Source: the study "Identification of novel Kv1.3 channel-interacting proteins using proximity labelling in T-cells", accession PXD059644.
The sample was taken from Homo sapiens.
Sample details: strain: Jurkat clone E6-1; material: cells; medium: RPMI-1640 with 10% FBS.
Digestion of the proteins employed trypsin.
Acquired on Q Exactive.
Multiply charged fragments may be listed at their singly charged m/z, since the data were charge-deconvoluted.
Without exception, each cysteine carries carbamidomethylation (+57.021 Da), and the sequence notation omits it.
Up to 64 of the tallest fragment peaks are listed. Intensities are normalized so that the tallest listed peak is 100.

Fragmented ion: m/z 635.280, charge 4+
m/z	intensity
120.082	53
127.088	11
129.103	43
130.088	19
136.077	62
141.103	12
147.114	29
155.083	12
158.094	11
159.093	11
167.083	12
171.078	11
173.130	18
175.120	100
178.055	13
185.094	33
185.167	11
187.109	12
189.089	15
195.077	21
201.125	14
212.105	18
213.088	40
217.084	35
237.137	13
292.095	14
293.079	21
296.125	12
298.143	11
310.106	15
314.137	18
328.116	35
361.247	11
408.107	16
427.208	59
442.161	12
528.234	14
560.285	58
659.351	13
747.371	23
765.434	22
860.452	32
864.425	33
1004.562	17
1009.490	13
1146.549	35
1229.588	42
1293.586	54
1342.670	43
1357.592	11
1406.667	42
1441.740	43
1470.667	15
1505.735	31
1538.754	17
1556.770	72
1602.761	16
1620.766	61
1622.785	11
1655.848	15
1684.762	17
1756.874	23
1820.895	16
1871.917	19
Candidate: NPDDPDTVDVIM(ox)HM(ox)LDRDHDR [very likely]
Modifications: oxidation on M12 and oxidation on M14
Chemical formula: C102H160N32O40S2
Calculated mass: 2537.0911 Da
Share of listed intensity explained: 32%
Backbone bonds with an ion: 7 of 20
Protein match: Filaggrin-2 (FLG2, Q5D862)
Position in protein: 47-67
Protein's organism: Homo sapiens
Neutral mass: 2537.091 Da
Stretches of unproven order: N1-P2, P5-V8, D9-V10, M12-D18, H19-D20
Peaks accounted for: 175.12 y1, 1620.77 y13-CH4SO, 427.21 y3, 1293.59 y10-CH4SO, 1406.67 y11-CH4SO, 1146.55 y9-CH4SO, 1505.74 y12-CH4SO, 195.08 b2-NH3, 212.11 b2, 1684.76 y13, 1820.90 y15-CH4SO, 310.11 b3-NH3, 1470.67 y11, 1009.49 y8-CH4SO, 442.16 b4, 1357.59 y10, 158.09 y1-NH3